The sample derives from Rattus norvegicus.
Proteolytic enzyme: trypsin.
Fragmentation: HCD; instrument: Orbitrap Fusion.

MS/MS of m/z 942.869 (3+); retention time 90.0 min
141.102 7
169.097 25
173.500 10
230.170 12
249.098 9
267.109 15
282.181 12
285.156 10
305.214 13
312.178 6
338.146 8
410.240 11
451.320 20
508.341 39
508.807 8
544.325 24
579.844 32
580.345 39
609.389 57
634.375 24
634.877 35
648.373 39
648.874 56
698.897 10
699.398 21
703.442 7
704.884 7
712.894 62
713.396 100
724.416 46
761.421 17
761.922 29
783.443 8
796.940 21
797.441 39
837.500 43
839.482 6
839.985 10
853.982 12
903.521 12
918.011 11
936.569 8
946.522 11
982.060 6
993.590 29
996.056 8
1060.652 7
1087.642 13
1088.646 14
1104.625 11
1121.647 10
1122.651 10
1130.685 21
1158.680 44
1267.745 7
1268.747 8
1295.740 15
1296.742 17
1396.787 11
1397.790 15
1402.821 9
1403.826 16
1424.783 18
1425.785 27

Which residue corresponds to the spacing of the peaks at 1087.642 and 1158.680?
Peak-to-peak difference 71.038; matches alanine (A), residue mass 71.037.

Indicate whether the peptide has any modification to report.
Yes, it is modified: a TMTpro tag on the N-terminus and a TMTpro tag on K21.

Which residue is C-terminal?
K, that is, lysine.

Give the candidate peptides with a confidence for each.
[TMTpro]-RLEAELAAHEPAIQGVLDTGK[TMTpro]
Confidence: near certain

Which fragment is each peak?
141.102  int. PA-CO
169.097  int. PA
249.098  int. HE-H2O
267.109  int. HE
282.181  int. PAI
285.156  int. QGV
305.214  tag ion
338.146  int. AHE
410.240  int. PAIQ
451.320  y1
508.341  y2
508.807  b6^2
544.325  b7^2
579.844  b8^2
580.345  b8^2 iso1
609.389  y3
648.373  b9^2
648.874  b9^2 iso1
703.442  b3
712.894  b10^2
713.396  b10^2 iso1
724.416  y4
761.421  b11^2
761.922  b11^2 iso1
796.940  b12^2
797.441  b12^2 iso1
837.500  y5
903.521  b5
936.569  y6
993.590  y7
1087.642  b7
1088.646  b7 iso1
1104.625  y8-NH3
1121.647  y8
1122.651  y8 iso1
1130.685  a8
1158.680  b8
1267.745  a9
1268.747  a9 iso1
1295.740  b9
1296.742  b9 iso1
1396.787  a10
1397.790  a10 iso1
1402.821  y11
1424.783  b10
1425.785  b10 iso1

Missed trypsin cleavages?
Missed cleavages: 1; C-terminal to R1.

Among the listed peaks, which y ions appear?
y1, y2, y3, y4, y5, y6, y7, y8 and y11.